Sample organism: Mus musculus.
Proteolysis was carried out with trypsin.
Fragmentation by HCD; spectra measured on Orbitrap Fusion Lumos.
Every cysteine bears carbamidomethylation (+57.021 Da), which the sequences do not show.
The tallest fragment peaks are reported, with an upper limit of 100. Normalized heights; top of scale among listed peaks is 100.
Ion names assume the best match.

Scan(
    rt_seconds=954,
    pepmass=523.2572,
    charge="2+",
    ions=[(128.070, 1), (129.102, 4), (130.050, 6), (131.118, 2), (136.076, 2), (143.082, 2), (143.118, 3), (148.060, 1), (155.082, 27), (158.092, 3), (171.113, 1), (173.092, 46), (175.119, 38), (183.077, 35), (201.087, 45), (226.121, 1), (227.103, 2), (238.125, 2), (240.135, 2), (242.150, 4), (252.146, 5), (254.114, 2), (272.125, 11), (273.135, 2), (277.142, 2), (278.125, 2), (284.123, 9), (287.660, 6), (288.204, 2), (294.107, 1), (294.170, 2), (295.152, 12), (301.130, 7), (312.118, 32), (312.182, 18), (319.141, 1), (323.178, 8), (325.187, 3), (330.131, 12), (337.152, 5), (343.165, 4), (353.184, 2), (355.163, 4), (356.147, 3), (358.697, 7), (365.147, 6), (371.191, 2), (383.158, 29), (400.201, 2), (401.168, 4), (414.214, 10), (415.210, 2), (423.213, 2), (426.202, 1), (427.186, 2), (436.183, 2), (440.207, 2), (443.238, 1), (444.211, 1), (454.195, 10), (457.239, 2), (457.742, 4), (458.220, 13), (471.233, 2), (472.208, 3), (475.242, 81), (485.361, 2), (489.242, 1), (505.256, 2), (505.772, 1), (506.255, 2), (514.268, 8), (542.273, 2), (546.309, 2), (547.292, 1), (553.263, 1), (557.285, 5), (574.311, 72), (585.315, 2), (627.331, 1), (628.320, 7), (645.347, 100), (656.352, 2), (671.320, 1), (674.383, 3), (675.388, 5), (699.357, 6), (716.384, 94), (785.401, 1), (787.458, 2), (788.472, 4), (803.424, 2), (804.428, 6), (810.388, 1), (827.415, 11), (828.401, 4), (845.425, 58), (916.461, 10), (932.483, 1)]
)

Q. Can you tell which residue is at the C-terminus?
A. Arginine, written R.

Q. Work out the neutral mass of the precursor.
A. Mass (neutral) 1044.500 Da, computed as (m/z − 1.00728) × 2.

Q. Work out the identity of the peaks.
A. 136.076 -> Y immonium; 143.082 -> int(AA); 143.118 -> int(AV-CO); 158.092 -> y1-NH3; 171.113 -> int(AV); 173.092 -> a2; 175.119 -> y1; 183.077 -> b2-H2O; 201.087 -> b2; 242.150 -> int(AAV); 254.114 -> int(AEA-H2O); 272.125 -> int(AEA); 273.135 -> int(YH-CO); 287.660 -> y4²⁺; 294.170 -> y2-H2O; 295.152 -> y2-NH3; 301.130 -> int(YH); 312.118 -> b3-H2O; 312.182 -> y2; 323.178 -> y5²⁺; 330.131 -> b3; 358.697 -> y6²⁺; 371.191 -> int(EAAV); 383.158 -> b4-H2O; 400.201 -> int(VYH); 401.168 -> b4; 414.214 -> y7-H2O²⁺; 423.213 -> y7²⁺; 444.211 -> a5; 454.195 -> b5-H2O; 458.220 -> y3-NH3; 471.233 -> int(AVYH); 472.208 -> b5; 475.242 -> y3; 553.263 -> b6-H2O; 557.285 -> y4-NH3; 574.311 -> y4; 628.320 -> y5-NH3; 645.347 -> y5; 699.357 -> y6-NH3; 716.384 -> y6; 827.415 -> y7-H2O; 828.401 -> y7-NH3; 845.425 -> y7; 916.461 -> y8

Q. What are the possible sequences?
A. EAEAAVYHR
Est. probability: 99%
Other candidates: -

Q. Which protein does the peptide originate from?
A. Pyruvate kinase PKLR (Pklr, P53657), residues 427 to 435.

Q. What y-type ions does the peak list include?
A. y1, y2, y3, y4, y5, y6, y7 and y8.